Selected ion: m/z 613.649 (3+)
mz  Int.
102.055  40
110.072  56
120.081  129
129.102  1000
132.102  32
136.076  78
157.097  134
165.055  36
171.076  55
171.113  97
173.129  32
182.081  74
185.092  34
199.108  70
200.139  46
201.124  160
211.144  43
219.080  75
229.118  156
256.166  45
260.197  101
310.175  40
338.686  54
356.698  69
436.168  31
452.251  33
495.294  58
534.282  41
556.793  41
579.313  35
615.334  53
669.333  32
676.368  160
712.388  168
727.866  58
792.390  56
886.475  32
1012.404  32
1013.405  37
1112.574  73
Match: GVVEVENPEHNDFLKL
Probability: 90%
Modifications: none
Bond coverage: 7 of 15
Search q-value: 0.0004
Protein: Septin-2 (SEPTIN2, Q15019)
Organism: Homo sapiens
Neutral mass: 1837.925 Da
Residues the ladder does not order: G1-V2, V5-N7, P8-E9, H10-L14
Identified fragments: y1 at 132.102; y2 at 260.197; y7 at 886.475; y9 at 1112.574; y9++ at 556.793; y12++ at 727.866; y13++ at 792.390; b2 at 157.097; b3 at 256.166; y11-H2O++ at 669.333; a2 at 129.102; internal VE-CO at 201.124; internal VE at 229.118; imm(E) at 102.055; imm(H) at 110.072; imm(F) at 120.081

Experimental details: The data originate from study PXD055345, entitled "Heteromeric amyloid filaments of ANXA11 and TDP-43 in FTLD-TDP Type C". The sample derives from Homo sapiens. Recorded for this sample: material: prefrontal cortex, sarkosyl-insoluble filament extract; clinical group: FTLD-TDP type C; extract: sarkosyl-insoluble, chymotrypsin digest; fraction: 3. Protease for the digest: chymotrypsin. Instrument: Q Exactive Plus, HCD.